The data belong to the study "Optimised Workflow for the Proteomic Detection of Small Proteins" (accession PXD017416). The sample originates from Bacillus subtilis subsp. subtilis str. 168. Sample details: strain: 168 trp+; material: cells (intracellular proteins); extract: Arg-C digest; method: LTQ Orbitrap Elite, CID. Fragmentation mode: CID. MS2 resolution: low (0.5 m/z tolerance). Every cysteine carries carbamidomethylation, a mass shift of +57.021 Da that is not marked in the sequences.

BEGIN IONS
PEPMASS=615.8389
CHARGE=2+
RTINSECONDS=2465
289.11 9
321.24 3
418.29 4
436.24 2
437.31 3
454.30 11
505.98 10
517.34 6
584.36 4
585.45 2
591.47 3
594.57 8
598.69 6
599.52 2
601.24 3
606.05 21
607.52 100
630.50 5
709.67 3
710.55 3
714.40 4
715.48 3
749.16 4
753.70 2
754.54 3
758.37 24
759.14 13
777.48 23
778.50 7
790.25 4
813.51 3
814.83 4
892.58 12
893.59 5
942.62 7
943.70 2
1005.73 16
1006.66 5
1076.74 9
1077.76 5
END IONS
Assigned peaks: {"289.11": "y2 +NR", "418.29": "y3 +E", "517.34": "y4 +V", "630.50": "y5 +L", "777.48": "y6 +F", "892.58": "y7 +D", "1005.73": "y8 +I", "1076.74": "y9 +A", "454.30": "b4", "714.40": "b6 +FL", "813.51": "b7 +V", "942.62": "b8 +E", "321.24": "b3-H2O", "436.24": "b4-H2O", "437.31": "b4-NH3", "584.36": "b5-NH3", "778.50": "y6 M+1", "893.59": "y7 M+1", "943.70": "b8 M+1", "1006.66": "y8 M+1", "1077.76": "y9 M+1"}
Shortlist:
1. (+26)-KAIDFLVENR | 90%
Error: -11.0 ppm
Bonds covered: 8 of 9
From protein: Trigger factor (tig, P80698)
Position in protein: 415-424
Protein's organism: Bacillus subtilis
Stretches of unproven order: N9-R10